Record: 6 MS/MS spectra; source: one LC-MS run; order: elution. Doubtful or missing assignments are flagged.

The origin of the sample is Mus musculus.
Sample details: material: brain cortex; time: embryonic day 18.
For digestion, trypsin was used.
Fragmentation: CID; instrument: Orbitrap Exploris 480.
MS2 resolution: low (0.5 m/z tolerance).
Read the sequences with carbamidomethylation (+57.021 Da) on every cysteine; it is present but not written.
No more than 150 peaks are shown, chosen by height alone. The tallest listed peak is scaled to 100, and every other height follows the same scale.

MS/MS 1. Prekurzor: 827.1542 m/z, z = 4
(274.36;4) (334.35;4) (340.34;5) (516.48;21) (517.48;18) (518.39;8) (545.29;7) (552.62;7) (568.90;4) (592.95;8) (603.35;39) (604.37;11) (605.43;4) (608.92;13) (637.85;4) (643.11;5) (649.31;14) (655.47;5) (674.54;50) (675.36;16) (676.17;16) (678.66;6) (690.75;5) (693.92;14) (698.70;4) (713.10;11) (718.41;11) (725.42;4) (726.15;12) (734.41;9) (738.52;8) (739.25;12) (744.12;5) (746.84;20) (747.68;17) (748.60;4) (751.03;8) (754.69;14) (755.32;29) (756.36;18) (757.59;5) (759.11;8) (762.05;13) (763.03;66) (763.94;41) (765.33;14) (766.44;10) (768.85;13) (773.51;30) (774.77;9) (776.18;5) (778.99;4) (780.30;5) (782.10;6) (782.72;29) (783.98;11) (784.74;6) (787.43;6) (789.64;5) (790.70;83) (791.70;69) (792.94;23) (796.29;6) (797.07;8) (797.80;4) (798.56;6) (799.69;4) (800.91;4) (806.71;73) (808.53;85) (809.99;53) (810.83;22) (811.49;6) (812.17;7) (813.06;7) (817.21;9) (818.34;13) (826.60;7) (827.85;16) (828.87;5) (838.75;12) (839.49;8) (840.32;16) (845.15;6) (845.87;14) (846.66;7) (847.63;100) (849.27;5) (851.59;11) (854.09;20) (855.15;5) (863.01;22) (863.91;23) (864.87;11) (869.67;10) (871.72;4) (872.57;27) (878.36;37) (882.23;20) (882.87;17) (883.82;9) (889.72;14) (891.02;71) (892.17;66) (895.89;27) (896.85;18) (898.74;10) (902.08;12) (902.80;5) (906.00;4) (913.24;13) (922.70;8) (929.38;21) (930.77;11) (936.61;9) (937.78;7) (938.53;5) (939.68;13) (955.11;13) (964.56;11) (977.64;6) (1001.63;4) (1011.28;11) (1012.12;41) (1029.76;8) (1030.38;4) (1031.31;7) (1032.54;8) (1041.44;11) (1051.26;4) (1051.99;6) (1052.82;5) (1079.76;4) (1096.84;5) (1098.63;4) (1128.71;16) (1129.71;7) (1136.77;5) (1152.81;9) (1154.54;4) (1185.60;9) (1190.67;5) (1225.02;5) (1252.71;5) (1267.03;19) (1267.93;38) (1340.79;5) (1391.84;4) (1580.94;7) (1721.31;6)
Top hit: AITSAQGEHQINQMALSPSGSM[Oxidation]LYVASGNAVR with an M+1 precursor [0.30]; or AITSAQ[Deamidated]GEHQINQMALSPSGSM[Oxidation]LYVASGNAVR [0.20]; or AITSAQGEHQIN[Deamidated]QMALSPSGSM[Oxidation]LYVASGNAVR [0.10]; or AITSAQGEHQINQ[Deamidated]MALSPSGSM[Oxidation]LYVASGNAVR [0.10]
Annotation for the leading candidate:
* 274.36 = y2+
* 516.48 = y5+
* 603.35 = y6+
* 604.37 = y6+ iso1
* 674.54 = y7+
* 675.36 = y7+ iso1
* 763.03 = y15++
* 773.51 = y8+
* 806.71 = y16++
* 838.75 = b16-H2O++
* 847.63 = b16++
* 863.01 = y17++
* 882.23 = b17-H2O++
* 891.02 = b17++
* 898.74 = y18++
* 930.77 = b18-H2O++
* 936.61 = y9+
* 939.68 = b18++
* 1128.71 = b22++
* 1136.77 = b11+
* 1267.03 = b24++
* 1340.79 = y13+
* 1580.94 = b15+

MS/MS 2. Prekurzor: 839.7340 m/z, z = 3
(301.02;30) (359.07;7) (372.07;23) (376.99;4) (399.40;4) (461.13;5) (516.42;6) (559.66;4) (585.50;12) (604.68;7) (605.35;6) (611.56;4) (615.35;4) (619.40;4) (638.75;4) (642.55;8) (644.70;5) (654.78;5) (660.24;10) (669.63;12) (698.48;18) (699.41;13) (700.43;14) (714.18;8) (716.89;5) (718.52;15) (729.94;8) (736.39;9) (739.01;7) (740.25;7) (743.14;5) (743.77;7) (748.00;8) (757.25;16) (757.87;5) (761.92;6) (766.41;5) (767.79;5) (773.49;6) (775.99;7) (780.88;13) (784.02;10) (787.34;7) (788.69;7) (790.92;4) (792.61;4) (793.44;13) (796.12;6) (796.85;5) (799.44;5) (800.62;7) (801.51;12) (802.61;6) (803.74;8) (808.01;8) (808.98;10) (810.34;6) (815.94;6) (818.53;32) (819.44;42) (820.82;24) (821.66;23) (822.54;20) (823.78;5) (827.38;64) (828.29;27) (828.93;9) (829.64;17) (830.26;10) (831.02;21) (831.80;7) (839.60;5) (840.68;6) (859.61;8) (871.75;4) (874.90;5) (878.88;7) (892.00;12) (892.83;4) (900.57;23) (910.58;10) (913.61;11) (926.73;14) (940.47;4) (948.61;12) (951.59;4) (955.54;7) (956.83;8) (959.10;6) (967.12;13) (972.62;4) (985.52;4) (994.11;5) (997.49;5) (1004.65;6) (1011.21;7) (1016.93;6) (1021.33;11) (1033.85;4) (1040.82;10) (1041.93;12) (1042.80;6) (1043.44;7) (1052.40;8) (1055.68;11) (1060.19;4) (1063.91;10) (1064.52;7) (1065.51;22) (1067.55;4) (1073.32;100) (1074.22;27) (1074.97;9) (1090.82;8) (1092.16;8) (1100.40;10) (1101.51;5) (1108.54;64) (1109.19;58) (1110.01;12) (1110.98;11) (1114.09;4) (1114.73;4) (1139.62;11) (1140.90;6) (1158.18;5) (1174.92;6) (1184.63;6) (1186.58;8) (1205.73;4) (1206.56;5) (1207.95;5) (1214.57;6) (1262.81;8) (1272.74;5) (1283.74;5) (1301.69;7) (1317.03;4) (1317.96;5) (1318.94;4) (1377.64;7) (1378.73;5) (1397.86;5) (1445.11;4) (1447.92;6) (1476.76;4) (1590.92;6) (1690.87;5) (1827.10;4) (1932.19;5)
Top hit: EEMSQLTGQNSGDVN[Deamidated]VEINVAPGK [0.55]; or EEMSQLTGQN[Deamidated]SGDVNVEINVAPGK [0.30]; or EEMSQLTGQ[Deamidated]NSGDVNVEINVAPGK [0.05]
Localization is not certain.
Annotation for the leading candidate:
* 301.02 = y3+
* 372.07 = y4+ or b3-H2O+
* 585.50 = y6+
* 605.35 = b5+
* 698.48 = y7+
* 700.43 = y14++ or b6-H2O+
* 718.52 = b6+
* 729.94 = b14-H2O++
* 757.25 = y15++
* 801.51 = b7-H2O+
* 802.61 = b7-H2O+ iso1
* 819.44 = b7+
* 827.38 = y8+
* 828.29 = y8+ iso1
* 900.57 = y18++
* 910.58 = b17++
* 926.73 = y9+
* 967.12 = b18++
* 1021.33 = y20++
* 1055.68 = y21-H2O++
* 1073.32 = b20++
* 1100.40 = b10-H2O+ or b21-H2O++
* 1108.54 = b21++
* 1377.64 = b13+
* 1378.73 = b13+ iso1
* 1476.76 = b14+
* 1690.87 = b16+

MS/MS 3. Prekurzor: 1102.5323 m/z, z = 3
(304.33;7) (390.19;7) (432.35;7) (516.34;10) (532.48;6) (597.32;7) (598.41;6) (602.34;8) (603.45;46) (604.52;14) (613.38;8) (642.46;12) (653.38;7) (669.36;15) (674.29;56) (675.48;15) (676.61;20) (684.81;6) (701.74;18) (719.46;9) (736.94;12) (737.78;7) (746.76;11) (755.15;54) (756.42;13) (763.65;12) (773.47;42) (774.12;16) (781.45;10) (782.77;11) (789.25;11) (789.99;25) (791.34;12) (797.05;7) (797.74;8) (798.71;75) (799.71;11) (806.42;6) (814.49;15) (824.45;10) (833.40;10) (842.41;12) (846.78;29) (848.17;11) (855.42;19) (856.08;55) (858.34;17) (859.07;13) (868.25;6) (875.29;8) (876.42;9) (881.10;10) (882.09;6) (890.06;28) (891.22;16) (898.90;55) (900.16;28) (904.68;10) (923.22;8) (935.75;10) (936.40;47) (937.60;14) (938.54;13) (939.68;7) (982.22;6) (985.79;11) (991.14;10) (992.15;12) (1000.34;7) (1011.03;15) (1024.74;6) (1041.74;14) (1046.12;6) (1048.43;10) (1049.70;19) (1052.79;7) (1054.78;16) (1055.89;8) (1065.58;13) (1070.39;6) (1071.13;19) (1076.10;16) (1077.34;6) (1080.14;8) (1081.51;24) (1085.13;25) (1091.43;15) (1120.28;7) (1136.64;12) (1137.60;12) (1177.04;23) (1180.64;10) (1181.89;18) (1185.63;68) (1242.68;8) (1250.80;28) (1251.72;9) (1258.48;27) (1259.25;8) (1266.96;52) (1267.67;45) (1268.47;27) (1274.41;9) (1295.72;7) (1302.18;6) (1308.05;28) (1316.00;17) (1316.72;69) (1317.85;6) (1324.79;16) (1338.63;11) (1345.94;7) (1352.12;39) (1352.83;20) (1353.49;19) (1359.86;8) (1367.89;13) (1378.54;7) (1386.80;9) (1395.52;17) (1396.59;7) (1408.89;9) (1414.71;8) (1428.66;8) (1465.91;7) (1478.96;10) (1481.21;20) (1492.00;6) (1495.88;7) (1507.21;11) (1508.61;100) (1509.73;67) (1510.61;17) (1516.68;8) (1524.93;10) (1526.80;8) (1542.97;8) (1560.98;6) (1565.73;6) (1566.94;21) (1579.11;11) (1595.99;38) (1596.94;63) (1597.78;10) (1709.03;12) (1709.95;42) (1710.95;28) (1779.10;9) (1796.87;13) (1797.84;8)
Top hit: AITSAQGEHQ[Deamidated]INQM[Oxidation]ALSPSGSMLYVASGNAVR [0.35]; or AITSAQ[Deamidated]GEHQINQM[Oxidation]ALSPSGSMLYVASGNAVR [0.20]; or AITSAQGEHQIN[Deamidated]QM[Oxidation]ALSPSGSMLYVASGNAVR [0.15]; or AITSAQGEHQINQ[Deamidated]M[Oxidation]ALSPSGSMLYVASGNAVR [0.10]
Localization is not certain.
Annotation for the leading candidate:
* 516.34 = y5+
* 603.45 = y6+
* 604.52 = y6+ iso1
* 674.29 = y7+
* 675.48 = y7+ iso1
* 755.15 = y15++
* 756.42 = y8-NH3+
* 773.47 = y8+
* 798.71 = y16++
* 856.08 = b16++
* 936.40 = y9+
* 937.60 = y9+ iso1
* 1049.70 = y10+
* 1085.13 = y21++
* 1180.64 = y11+
* 1185.63 = b23++
* 1266.96 = b24++
* 1267.67 = y12+
* 1268.47 = y12+ iso1
* 1316.72 = b25++
* 1324.79 = y13+
* 1352.12 = b26++
* 1367.89 = y26++
* 1386.80 = b27-H2O++
* 1481.21 = b29++
* 1508.61 = y15+
* 1509.73 = y15+ iso1
* 1516.68 = b30++
* 1526.80 = b14+
* 1595.99 = y16+
* 1709.03 = y17+

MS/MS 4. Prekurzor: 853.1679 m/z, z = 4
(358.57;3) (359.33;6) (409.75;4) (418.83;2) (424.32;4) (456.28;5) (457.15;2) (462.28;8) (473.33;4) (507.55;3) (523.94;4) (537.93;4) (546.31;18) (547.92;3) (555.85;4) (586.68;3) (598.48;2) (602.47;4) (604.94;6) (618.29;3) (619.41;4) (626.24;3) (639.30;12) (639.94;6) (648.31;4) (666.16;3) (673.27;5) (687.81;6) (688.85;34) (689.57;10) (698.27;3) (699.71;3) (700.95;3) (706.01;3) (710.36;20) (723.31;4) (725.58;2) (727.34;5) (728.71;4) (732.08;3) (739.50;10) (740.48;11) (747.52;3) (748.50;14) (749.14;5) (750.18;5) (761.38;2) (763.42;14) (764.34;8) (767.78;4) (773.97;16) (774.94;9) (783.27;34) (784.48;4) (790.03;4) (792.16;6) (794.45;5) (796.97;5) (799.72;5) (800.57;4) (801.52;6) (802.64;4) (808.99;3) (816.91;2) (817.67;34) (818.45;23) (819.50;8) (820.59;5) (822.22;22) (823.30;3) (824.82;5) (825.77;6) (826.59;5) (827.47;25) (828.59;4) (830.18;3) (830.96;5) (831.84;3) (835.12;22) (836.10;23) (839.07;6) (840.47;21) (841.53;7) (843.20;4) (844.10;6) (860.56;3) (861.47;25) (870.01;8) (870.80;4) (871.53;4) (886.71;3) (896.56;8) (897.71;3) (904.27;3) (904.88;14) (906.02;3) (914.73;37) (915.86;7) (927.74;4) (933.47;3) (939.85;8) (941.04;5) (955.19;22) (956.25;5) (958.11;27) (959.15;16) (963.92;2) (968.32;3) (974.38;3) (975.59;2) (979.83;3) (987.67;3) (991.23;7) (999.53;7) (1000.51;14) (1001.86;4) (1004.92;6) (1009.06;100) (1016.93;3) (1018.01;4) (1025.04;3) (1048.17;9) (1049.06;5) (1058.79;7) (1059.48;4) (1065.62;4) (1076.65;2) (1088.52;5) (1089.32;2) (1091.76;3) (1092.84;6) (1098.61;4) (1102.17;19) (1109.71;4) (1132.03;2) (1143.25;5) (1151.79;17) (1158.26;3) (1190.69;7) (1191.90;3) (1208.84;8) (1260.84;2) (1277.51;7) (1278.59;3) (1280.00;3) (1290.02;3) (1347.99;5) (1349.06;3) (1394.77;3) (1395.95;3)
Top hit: QSSGLYSLSSVVSVTSSSQP[Oxidation]VTCNVAHPATNTK [0.25]; or QSSGLYSLSSVVSVTSSSQPVTCNVAHP[Oxidation]ATNTK [0.10]
Localization is not certain.
Annotation for the leading candidate:
* 462.28 = b9++
* 473.33 = b5+
* 639.30 = y18+++
* 723.31 = b7+
* 748.50 = b15++
* 763.42 = y14++
* 783.27 = b16-H2O++
* 827.47 = y15++
* 914.73 = y17++
* 958.11 = y18++
* 1208.84 = b12+

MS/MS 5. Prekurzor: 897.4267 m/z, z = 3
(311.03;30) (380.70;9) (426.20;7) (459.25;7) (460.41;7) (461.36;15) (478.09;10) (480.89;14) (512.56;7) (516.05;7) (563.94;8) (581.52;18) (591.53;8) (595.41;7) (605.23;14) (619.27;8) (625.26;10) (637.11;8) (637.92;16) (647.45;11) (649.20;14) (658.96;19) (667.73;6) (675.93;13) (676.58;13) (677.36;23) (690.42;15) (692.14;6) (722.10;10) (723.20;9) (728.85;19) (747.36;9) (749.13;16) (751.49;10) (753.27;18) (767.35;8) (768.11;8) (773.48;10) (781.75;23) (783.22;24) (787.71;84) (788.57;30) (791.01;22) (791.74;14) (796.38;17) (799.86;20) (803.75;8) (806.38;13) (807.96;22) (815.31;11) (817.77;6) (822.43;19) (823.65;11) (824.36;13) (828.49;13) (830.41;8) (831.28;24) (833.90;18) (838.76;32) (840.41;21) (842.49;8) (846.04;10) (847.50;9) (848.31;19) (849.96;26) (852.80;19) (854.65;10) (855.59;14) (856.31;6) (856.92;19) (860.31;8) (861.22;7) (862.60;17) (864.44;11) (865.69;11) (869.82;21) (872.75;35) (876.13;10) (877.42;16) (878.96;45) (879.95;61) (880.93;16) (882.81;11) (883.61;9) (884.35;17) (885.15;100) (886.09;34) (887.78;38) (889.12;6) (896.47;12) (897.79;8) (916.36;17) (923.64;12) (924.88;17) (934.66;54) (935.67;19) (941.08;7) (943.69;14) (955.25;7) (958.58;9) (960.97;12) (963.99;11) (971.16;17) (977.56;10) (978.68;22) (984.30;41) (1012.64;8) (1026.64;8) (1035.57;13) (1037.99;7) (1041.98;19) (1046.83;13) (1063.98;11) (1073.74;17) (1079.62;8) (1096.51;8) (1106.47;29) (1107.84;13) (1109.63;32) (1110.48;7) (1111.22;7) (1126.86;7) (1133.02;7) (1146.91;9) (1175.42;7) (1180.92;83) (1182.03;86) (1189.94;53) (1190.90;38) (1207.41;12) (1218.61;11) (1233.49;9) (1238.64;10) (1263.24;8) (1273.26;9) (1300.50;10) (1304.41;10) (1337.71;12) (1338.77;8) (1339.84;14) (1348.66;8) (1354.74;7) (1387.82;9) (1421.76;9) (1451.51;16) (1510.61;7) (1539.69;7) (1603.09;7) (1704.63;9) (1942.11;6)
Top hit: YFPDVTVTWEVDGTTQTTGIEN[Deamidated]SK with an M+1 precursor [0.70]
Annotation:
* 311.03 = b2+
* 591.53 = y5+
* 619.27 = y12++
* 791.01 = y15++
* 822.43 = b7+
* 884.35 = y16++
* 923.64 = b8+
* 934.66 = y17++
* 971.16 = b17++
* 978.68 = y9+
* 984.30 = y18++
* 1012.64 = b18-H2O++
* 1079.62 = y10+
* 1109.63 = b9+
* 1110.48 = b9+ iso1
* 1180.92 = y11+
* 1189.94 = y22++
* 1238.64 = b10+
* 1337.71 = b11+
* 1338.77 = b11+ iso1

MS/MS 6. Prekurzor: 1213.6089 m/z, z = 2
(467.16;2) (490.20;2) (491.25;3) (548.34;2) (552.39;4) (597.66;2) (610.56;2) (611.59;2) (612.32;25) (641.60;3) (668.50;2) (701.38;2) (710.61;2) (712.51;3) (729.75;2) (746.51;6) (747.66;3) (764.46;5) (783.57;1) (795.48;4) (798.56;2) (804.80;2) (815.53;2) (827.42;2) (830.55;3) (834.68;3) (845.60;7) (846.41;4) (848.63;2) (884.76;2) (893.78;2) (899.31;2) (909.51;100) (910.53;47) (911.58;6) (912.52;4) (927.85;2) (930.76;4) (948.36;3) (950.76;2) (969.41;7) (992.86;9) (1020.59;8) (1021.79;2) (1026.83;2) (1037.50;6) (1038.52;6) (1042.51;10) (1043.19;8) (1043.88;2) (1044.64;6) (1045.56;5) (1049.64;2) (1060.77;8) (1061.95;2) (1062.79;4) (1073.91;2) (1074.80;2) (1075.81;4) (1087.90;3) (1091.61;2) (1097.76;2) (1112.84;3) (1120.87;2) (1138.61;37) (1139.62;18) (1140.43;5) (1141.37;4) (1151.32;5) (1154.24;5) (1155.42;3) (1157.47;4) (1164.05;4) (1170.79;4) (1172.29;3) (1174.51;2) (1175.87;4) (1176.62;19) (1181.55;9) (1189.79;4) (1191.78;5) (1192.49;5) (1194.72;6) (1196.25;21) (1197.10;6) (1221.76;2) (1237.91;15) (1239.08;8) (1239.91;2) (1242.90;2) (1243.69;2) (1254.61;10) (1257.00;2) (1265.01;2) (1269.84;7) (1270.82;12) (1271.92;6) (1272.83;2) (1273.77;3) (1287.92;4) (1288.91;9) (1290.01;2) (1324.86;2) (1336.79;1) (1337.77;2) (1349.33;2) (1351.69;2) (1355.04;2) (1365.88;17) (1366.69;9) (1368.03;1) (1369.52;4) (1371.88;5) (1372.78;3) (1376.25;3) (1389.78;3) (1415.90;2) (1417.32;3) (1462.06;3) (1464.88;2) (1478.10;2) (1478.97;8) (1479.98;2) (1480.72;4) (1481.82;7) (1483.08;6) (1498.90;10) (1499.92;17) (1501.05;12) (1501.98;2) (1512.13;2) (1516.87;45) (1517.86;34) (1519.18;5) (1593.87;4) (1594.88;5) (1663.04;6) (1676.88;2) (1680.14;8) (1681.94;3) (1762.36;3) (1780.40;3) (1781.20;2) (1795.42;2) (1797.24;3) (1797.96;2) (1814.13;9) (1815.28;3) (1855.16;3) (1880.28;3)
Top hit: LLDFGSLSN[Deamidated]LQVTQPTVGM[Oxidation]NFK [0.75]; or LLDFGSLSNLQ[Deamidated]VTQPTVGM[Oxidation]NFK [0.20]
Localization is not certain.
Annotation for the leading candidate:
* 612.32 = y5+
* 746.51 = b7+
* 747.66 = b7+ iso1
* 795.48 = y7-NH3+
* 909.51 = y8+
* 910.53 = y8+ iso1
* 1020.59 = y9-NH3+
* 1037.50 = y9+
* 1043.19 = y19++
* 1044.64 = b10-NH3+
* 1045.56 = b10-NH3+ iso1
* 1138.61 = y10+
* 1139.62 = y10+ iso1
* 1189.79 = b11+
* 1270.82 = b12-H2O+
* 1271.92 = b12-H2O+ iso1
* 1288.91 = b12+
* 1290.01 = b12+ iso1
* 1365.88 = y12+
* 1366.69 = y12+ iso1
* 1389.78 = b13+
* 1499.92 = b14-H2O+
* 1501.05 = b14-H2O+ iso1
* 1593.87 = y14+
* 1594.88 = y14+ iso1